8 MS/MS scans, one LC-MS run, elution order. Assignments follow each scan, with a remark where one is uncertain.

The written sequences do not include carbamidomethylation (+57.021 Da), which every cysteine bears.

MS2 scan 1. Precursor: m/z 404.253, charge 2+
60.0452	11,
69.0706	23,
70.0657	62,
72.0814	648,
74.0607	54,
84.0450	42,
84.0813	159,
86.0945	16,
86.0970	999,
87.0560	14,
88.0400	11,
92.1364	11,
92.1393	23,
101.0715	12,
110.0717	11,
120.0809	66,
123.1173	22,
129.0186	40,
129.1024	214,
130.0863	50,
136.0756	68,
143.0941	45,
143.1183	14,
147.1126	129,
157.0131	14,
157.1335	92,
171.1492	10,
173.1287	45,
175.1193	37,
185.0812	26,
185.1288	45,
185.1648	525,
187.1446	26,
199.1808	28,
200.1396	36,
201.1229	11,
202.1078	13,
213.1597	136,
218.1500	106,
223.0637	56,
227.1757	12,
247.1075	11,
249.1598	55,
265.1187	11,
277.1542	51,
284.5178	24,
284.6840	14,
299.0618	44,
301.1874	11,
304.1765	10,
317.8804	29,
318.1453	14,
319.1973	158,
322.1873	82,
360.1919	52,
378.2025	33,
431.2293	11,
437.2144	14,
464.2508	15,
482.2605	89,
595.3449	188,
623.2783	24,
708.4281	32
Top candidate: VIIYTAK
Confidence: strong, 90%
Intensity explained: 79%
Bonds covered: 6 of 6
Residues the ladder does not order: none
Peak assignments:
60.0452	11 <?>,
69.0706	23 <?>,
70.0657	62 <?>,
72.0814	648 <imm(V)>,
74.0607	54 <imm(T)>,
84.0450	42 <?>,
84.0813	159 <imm(K-NH3)>,
86.0945	16 <?>,
86.0970	999 <imm(L/I)>,
87.0560	14 <?>,
88.0400	11 <?>,
92.1364	11 <?>,
92.1393	23 <?>,
101.0715	12 <?>,
110.0717	11 <?>,
120.0809	66 <?>,
123.1173	22 <?>,
129.0186	40 <?>,
129.1024	214 <y1-H2O>,
130.0863	50 <y1-NH3>,
136.0756	68 <imm(Y)>,
143.0941	45 <?>,
143.1183	14 <?>,
147.1126	129 <y1>,
157.0131	14 <?>,
157.1335	92 <?>,
171.1492	10 <?>,
173.1287	45 <?>,
175.1193	37 <?>,
185.0812	26 <?>,
185.1288	45 <?>,
185.1648	525 <a2>,
187.1446	26 <?>,
199.1808	28 <internal II-CO>,
200.1396	36 <y2-H2O>,
201.1229	11 <y2-NH3>,
202.1078	13 <?>,
213.1597	136 <b2>,
218.1500	106 <y2>,
223.0637	56 <?>,
227.1757	12 <internal II>,
247.1075	11 <internal YT-H2O>,
249.1598	55 <internal IY-CO>,
265.1187	11 <internal YT>,
277.1542	51 <internal IY>,
284.5178	24 <?>,
284.6840	14 <?>,
299.0618	44 <?>,
301.1874	11 <y3-H2O>,
304.1765	10 <?>,
317.8804	29 <?>,
318.1453	14 <?>,
319.1973	158 <y3>,
322.1873	82 <?>,
360.1919	52 <internal IYT-H2O>,
378.2025	33 <internal IYT>,
431.2293	11 <?>,
437.2144	14 <?>,
464.2508	15 <y4-H2O>,
482.2605	89 <y4>,
595.3449	188 <y5>,
623.2783	24 <?>,
708.4281	32 <y6>

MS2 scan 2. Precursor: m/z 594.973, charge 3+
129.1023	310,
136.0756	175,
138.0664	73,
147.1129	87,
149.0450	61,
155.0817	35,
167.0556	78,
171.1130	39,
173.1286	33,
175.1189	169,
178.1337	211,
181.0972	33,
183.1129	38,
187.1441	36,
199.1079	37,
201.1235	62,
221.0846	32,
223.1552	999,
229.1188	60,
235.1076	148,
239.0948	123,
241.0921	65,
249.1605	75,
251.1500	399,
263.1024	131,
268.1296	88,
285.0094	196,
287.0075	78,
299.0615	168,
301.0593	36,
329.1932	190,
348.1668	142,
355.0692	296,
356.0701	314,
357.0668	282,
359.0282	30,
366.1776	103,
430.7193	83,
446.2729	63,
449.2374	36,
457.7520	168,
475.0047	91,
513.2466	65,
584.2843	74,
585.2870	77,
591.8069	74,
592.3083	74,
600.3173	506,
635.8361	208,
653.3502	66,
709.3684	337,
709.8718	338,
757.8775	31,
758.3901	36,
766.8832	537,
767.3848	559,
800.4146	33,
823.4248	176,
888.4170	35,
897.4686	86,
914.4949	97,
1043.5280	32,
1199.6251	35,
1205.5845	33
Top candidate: no peptide assigned

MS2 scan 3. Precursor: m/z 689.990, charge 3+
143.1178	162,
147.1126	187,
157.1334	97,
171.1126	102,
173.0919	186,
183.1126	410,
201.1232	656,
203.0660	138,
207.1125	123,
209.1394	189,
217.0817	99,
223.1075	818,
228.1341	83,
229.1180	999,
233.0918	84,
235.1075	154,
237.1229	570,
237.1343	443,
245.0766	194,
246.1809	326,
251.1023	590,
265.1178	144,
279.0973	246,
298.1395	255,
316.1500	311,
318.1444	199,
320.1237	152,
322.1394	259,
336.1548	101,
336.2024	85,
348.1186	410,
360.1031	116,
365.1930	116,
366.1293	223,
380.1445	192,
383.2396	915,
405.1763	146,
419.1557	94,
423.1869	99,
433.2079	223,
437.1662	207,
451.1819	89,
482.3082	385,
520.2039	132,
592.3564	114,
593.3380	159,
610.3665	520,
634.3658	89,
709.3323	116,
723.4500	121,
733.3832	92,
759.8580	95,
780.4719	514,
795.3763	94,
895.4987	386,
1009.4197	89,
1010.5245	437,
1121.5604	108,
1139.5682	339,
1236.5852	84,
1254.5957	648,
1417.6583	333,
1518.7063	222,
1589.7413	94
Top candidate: unknown
Some peaks fit a peptide that may have been co-isolated: INSYATYDEDDGIQVHVK, charge 3, m/z 689.66; its peaks: y1 (147.1126), b2 (228.1341), y2 (246.1809), y3 (383.2396), y4 (482.3082), y5 (610.3665), y6 (723.4500), y7 (780.4719), y8 (895.4987), y9 (1010.5245), y10 (1139.5682), y11 (1254.5957), y12 (1417.6583), y13 (1518.7063), y14 (1589.7413)

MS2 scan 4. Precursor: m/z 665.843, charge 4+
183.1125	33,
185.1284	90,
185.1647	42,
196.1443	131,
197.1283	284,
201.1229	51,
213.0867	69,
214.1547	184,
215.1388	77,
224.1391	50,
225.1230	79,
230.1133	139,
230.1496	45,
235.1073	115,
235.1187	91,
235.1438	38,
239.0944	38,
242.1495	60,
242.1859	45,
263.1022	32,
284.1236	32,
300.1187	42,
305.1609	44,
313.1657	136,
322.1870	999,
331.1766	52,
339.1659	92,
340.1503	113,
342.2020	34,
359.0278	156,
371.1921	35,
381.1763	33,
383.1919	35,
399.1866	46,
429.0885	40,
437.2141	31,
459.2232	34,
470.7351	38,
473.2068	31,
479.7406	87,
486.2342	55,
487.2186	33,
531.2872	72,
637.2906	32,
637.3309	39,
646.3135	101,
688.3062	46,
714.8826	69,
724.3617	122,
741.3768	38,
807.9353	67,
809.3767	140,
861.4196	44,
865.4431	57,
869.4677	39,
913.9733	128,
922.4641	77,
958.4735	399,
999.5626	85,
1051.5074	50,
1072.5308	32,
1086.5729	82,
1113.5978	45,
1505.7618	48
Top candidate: no peptide assigned

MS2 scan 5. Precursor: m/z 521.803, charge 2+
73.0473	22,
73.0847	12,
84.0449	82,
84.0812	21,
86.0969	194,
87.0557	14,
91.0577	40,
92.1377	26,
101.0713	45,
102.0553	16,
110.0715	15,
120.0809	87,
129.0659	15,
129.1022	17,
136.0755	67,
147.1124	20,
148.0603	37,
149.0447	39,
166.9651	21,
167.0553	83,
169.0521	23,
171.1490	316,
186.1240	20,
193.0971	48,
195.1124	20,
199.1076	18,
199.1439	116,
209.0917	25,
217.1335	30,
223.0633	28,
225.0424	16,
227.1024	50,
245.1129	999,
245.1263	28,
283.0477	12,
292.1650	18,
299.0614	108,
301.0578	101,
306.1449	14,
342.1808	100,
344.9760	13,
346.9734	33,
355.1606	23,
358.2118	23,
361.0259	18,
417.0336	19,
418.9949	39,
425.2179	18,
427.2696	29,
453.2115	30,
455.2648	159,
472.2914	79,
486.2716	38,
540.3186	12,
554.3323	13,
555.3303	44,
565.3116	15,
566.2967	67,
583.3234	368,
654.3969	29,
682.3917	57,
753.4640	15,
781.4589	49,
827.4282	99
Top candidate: no confident match

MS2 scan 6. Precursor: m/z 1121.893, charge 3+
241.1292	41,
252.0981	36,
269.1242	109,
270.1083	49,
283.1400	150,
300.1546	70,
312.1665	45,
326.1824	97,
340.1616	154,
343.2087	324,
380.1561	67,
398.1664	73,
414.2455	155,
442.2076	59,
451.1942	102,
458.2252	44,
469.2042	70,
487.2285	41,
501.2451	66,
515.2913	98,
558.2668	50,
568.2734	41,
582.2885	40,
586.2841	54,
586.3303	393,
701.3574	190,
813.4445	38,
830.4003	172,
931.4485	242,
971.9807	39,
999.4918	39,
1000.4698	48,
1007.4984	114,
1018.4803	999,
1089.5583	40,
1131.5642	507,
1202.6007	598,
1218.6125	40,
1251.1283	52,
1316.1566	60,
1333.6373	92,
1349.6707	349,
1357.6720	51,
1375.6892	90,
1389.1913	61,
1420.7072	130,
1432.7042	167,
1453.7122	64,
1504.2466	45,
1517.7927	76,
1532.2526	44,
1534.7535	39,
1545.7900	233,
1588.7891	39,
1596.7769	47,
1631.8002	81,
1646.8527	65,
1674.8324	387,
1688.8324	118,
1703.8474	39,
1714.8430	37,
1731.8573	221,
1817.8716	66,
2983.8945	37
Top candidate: unidentified
Some peaks fit a peptide that may have been co-isolated: AVEGTQFESLRDVLEGPNAFAISTEDATAPAR, charge 3, m/z 1121.56; its peaks: b3 (300.1546), y3 (343.2087), y4 (414.2455), b5 (458.2252), y5 (515.2913), b6 (586.2841), y6 (586.3303), y7 (701.3574), y8 (830.4003), y9 (931.4485), y10 (1018.4803), y11 (1131.5642), y12 (1202.6007), b11 (1218.6125), b12 (1333.6373), y13 (1349.6707), y14 (1420.7072), b13 (1432.7042), y15 (1534.7535), b14 (1545.7900), y16 (1631.8002), b15 (1674.8324), y17 (1688.8324), b16 (1731.8573), y18 (1817.8716)

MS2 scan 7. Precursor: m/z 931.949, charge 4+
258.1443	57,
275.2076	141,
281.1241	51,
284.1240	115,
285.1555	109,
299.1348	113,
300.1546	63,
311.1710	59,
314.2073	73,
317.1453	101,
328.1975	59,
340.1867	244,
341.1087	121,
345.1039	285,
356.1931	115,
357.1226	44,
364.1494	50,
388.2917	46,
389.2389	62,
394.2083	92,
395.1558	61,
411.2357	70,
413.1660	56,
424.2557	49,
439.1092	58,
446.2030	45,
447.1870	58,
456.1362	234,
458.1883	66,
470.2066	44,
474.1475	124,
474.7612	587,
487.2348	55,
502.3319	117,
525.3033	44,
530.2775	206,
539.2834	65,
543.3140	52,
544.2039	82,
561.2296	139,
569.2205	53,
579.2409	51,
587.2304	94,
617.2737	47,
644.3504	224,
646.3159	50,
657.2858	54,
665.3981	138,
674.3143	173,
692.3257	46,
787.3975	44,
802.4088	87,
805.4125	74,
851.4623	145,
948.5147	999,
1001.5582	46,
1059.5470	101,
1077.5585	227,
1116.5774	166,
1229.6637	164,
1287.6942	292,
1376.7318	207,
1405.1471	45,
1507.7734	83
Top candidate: not identified

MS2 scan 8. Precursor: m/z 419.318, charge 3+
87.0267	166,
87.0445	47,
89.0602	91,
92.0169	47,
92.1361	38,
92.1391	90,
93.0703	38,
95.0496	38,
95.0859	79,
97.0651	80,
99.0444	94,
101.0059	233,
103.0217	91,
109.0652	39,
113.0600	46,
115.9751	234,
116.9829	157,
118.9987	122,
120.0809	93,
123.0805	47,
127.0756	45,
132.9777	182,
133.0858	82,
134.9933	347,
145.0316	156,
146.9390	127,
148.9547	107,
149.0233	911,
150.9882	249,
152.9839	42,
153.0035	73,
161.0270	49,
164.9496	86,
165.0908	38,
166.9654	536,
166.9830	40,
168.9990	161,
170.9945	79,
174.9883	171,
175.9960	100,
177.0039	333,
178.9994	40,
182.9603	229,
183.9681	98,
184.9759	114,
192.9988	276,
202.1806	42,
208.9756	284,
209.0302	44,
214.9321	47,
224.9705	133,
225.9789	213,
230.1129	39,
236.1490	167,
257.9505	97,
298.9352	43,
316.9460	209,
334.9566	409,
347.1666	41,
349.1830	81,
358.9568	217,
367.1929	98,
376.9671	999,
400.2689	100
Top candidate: unidentified

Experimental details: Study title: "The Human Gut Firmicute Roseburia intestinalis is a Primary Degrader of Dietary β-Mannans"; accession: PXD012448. The material is from Roseburia intestinalis L1-82. Recorded for this sample: strain: L1-82; genome: PRJNA30005; medium: YCFA with 0.5% acetylated galactoglucomannan; time: mid-exponential phase. The sample was digested using trypsin. Acquisition: HCD on Q Exactive.